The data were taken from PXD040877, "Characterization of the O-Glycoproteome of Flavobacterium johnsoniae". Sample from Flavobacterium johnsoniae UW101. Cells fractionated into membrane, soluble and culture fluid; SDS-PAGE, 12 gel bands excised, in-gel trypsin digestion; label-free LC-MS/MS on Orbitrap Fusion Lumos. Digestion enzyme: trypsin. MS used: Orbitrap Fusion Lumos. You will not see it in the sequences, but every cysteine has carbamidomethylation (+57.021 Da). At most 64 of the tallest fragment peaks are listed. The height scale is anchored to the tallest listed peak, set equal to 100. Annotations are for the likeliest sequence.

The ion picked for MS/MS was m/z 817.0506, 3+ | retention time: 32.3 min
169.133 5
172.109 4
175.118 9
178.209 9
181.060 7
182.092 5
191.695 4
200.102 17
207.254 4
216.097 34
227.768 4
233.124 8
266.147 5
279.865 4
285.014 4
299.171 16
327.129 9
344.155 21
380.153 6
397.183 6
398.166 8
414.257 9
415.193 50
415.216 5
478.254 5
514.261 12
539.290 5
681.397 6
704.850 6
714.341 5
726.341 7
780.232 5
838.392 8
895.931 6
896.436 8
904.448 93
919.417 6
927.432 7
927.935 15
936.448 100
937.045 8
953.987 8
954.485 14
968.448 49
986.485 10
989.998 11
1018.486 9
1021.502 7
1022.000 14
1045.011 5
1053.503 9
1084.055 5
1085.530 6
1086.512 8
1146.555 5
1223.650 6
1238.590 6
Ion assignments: 175.118 [y1 +R]; 478.254 [y3 +RM(+15.99)]; 1053.503 [y19++]; 216.097 [b2 +SQ]; 344.155 [b3 +Q]; 415.193 [b4 +A]; 514.261 [b5 +V]; 414.257 [y3-CH4SO]; 1146.555 [y9-CH4SO]; 1021.502 [y19-CH4SO++]; 327.129 [b3-NH3]; 397.183 [b4-H2O]; 398.166 [b4-NH3]; 299.171 [int. QAV]; 1022.000 [y19-CH4SO++ isotope]
First choice: SQQAVPVSVNGGDEIVEM(+15.99)DRM(+15.99)R - 0.90
Modifications: oxidation on M18 and oxidation on M21 | Formula: C98H165N31O38S2 | Calculated mass: 2448.1373 Da | Precursor error: -3.0 ppm | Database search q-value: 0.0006 | Species: Flavobacterium johnsoniae | Neutral mass: 2448.130 Da